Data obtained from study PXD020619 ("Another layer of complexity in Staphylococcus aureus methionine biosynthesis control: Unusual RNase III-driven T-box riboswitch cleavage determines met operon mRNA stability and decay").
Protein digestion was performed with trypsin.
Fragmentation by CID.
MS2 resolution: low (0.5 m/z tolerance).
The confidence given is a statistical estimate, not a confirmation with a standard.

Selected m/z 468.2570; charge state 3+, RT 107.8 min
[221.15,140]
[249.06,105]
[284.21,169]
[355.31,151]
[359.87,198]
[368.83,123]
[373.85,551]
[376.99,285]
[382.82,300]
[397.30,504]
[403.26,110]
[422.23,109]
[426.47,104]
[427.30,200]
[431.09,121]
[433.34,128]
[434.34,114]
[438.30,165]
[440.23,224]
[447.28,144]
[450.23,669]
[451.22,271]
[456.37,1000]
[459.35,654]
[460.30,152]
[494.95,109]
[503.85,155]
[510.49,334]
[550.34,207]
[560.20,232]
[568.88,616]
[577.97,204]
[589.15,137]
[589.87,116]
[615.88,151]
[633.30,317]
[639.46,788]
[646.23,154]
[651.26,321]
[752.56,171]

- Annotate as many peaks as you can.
  * 221.15 = a_2
* 284.21 = y_2
* 373.85 = b_7-H2O 2+
* 376.99 = y_6 2+
* 382.82 = b_7 2+
* 397.30 = y_3
* 403.26 = b_4-H2O
* 427.30 = y_7 2+
* 438.30 = b_8-H2O 2+
* 447.28 = b_8 2+
* 494.95 = b_9-H2O 2+
* 503.85 = b_9 2+
* 510.49 = y_4
* 550.34 = b_5
* 577.97 = y_10 2+
* 615.88 = b_11-H2O 2+
* 639.46 = y_5
* 651.26 = y_11 2+ or b_6
* 752.56 = y_6

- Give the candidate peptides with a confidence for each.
  TFTAETLELLEK(+8), 99%